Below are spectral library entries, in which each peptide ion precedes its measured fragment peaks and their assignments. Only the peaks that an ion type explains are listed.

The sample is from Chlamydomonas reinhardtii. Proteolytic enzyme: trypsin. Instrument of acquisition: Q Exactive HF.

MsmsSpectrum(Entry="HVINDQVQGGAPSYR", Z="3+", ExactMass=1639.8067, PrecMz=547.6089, peakList=[
    (136.076, 8, "immonium Y"),
    (175.119, 9, "y1"),
    (209.140, 2, "a2"),
    (237.135, 5, "b2"),
    (261.637, 2, "y4(2+)"),
    (290.146, 8, "b5(2+)"),
    (332.208, 3, "b3-18"),
    (350.219, 4, "b3"),
    (409.202, 5, "y8-18(2+)"),
    (425.214, 3, "y3"),
    (464.264, 9, "b4"),
    (522.268, 23, "y4"),
    (579.289, 17, "b5"),
    (690.320, 7, "b6-17"),
    (707.348, 100, "b6"),
    (806.410, 4, "b7"),
    (818.378, 22, "y8-17"),
    (835.403, 41, "y8")
])
Confidence: high

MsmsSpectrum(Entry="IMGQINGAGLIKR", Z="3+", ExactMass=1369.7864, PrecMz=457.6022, peakList=[
    (129.065, 1, "int GA"),
    (158.093, 1, "y1-17"),
    (175.119, 11, "y1"),
    (186.087, 9, "int GQ"),
    (217.138, 8, "a2"),
    (317.128, 7, "int MGQ"),
    (414.759, 5, "y8(2+)"),
    (416.299, 4, "y3"),
    (471.301, 2, "y9(2+)"),
    (526.816, 2, "y10-17(2+)"),
    (586.402, 16, "y5"),
    (657.443, 4, "y6"),
    (714.464, 42, "y7"),
    (811.478, 21, "y8-17"),
    (828.505, 100, "y8"),
    (924.566, 11, "y9-17"),
    (941.590, 54, "y9")
])
Confidence: high

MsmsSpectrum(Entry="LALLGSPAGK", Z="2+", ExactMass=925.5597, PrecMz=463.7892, peakList=[
    (129.103, 11, "y1-18"),
    (130.087, 3, "y1-17"),
    (147.113, 6, "y1"),
    (157.134, 10, "a2"),
    (185.130, 17, "b2"),
    (204.135, 7, "y2"),
    (275.173, 4, "y3"),
    (298.213, 7, "b3"),
    (372.225, 54, "y4"),
    (459.256, 10, "y5"),
    (498.268, 7, "y6-18"),
    (516.285, 100, "y6"),
    (629.364, 65, "y7"),
    (742.448, 39, "y8")
])
Confidence: high